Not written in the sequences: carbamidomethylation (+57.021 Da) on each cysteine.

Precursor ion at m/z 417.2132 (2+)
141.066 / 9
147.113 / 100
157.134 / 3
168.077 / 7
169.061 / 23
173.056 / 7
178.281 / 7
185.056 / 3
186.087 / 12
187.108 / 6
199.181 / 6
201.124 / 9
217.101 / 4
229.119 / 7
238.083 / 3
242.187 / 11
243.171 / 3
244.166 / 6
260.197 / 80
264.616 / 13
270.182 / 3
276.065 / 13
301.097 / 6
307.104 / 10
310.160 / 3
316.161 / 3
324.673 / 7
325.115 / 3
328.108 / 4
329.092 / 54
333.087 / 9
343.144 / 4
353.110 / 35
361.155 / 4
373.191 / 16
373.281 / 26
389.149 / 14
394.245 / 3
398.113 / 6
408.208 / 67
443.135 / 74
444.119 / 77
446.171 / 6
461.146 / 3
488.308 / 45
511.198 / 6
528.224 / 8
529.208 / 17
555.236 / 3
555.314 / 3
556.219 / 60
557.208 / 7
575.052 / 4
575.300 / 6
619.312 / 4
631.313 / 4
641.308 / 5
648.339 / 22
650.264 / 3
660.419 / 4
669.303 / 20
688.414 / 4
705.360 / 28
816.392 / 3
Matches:
#1 QGCDILK [99%]
Formula: C34H60N10O12S | Theoretical neutral mass: 832.4113 Da | Matched intensity: 77% | Backbone bonds with an ion: 6 of 6 | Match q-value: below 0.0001 | Neutral mass: 832.412 Da | Stretches of unproven order: none
Explained peaks:
141.066 / 9 [unassigned]
147.113 / 100 [y1]
157.134 / 3 [unassigned]
168.077 / 7 [b2-H2O]
169.061 / 23 [b2-NH3]
173.056 / 7 [unassigned]
178.281 / 7 [unassigned]
185.056 / 3 [unassigned]
186.087 / 12 [b2]
187.108 / 6 [unassigned]
199.181 / 6 [unassigned]
201.124 / 9 [internal DI-CO]
217.101 / 4 [unassigned]
229.119 / 7 [internal DI]
238.083 / 3 [unassigned]
242.187 / 11 [y2-H2O]
243.171 / 3 [y2-NH3]
244.166 / 6 [unassigned]
260.197 / 80 [y2]
264.616 / 13 [unassigned]
270.182 / 3 [unassigned]
276.065 / 13 [internal CD]
301.097 / 6 [unassigned]
307.104 / 10 [unassigned]
310.160 / 3 [unassigned]
316.161 / 3 [y5-NH3^2]
324.673 / 7 [y5^2]
325.115 / 3 [unassigned]
328.108 / 4 [b3-H2O]
329.092 / 54 [b3-NH3]
333.087 / 9 [internal GCD]
343.144 / 4 [unassigned]
353.110 / 35 [unassigned]
361.155 / 4 [unassigned]
373.191 / 16 [unassigned]
373.281 / 26 [y3]
389.149 / 14 [internal CDI]
394.245 / 3 [unassigned]
398.113 / 6 [unassigned]
408.208 / 67 [prec-H2O^2]
443.135 / 74 [b4-H2O]
444.119 / 77 [b4-NH3]
446.171 / 6 [internal GCDI]
461.146 / 3 [b4]
488.308 / 45 [y4]
511.198 / 6 [unassigned]
528.224 / 8 [unassigned]
529.208 / 17 [unassigned]
555.236 / 3 [unassigned]
555.314 / 3 [unassigned]
556.219 / 60 [b5-H2O]
557.208 / 7 [b5-NH3]
575.052 / 4 [unassigned]
575.300 / 6 [unassigned]
619.312 / 4 [unassigned]
631.313 / 4 [y5-NH3]
641.308 / 5 [unassigned]
648.339 / 22 [y5]
650.264 / 3 [unassigned]
660.419 / 4 [unassigned]
669.303 / 20 [b6-H2O]
688.414 / 4 [unassigned]
705.360 / 28 [y6]
816.392 / 3 [unassigned]

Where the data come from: The study's record names Homo sapiens and Mus musculus. Conditions of this sample: genotype: JMJD5 catalytically dead mutant. Digested with trypsin. Measured on Orbitrap Fusion Lumos (HCD).